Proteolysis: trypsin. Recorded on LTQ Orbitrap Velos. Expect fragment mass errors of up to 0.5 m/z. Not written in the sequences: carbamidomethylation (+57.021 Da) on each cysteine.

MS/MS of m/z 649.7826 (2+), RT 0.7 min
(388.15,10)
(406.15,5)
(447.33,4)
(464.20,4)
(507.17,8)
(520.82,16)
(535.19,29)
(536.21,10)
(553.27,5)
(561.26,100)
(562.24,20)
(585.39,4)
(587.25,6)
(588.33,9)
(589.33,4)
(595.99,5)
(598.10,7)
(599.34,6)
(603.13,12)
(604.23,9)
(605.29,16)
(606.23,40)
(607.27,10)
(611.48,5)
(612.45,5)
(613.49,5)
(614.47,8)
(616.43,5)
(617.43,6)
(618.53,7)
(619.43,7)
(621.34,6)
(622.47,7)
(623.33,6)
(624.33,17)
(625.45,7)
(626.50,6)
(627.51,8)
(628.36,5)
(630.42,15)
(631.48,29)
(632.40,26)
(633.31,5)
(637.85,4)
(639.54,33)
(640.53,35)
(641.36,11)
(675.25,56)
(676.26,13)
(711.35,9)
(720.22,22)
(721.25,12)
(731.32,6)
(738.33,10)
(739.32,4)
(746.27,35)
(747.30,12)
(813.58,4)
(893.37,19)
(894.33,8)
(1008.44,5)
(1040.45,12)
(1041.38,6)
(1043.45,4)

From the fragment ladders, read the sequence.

Precursor m/z 649.7826, charge 2+, neutral mass 1297.551 Da.

y series, C-terminal end first, starting from the mass of water plus a proton (19.018):
y ion 464.20: +445.18 = residues not identified by this step
y ion 561.26: +97.06 = P
y ion 675.25: +113.99 = N
y ion 746.27: +71.02 = A
y ion 893.37: +147.10 = F
y ion 1040.45: +147.08 = F
Last y ion to MH+: 258.11 = a gap consistent with E + E

b ladder, read from the N-terminal end, beginning with a proton (1.007):
b ion 406.15: +405.14 = residues not identified by this step
b ion 553.27: +147.12 = F
b ion 624.33: +71.06 = A
b ion 738.33: +114.00 = N

Reading, N- to C-terminus: <gap 258.11>FFANP<gap 445.18> (unresolved stretches are given as masses).

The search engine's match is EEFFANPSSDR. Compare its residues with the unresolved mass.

The gap of 258.11 is EE, calculated 258.085.
The gap of 445.18 is SSDR, calculated 445.192.
Its calculated mass is 1297.557 Da, and the precursor gives 1297.551.

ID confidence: 99%
Explained peaks: 388.15 [b3-H2O], 406.15 [b3], 464.20 [y4], 520.82 [y9²⁺], 535.19 [b4-H2O], 536.21 [b4-H2O isotope], 553.27 [b4], 561.26 [y5], 562.24 [y5 isotope], 585.39 [y10²⁺], 606.23 [b5-H2O], 607.27 [b5-H2O isotope], 624.33 [b5], 625.45 [b5 isotope], 640.53 [precursor-H2O²⁺], 675.25 [y6], 676.26 [y6 isotope], 720.22 [b6-H2O], 738.33 [b6], 739.32 [b6 isotope], 746.27 [y7], 747.30 [y7 isotope], 893.37 [y8], 1040.45 [y9], 1041.38 [y9 isotope]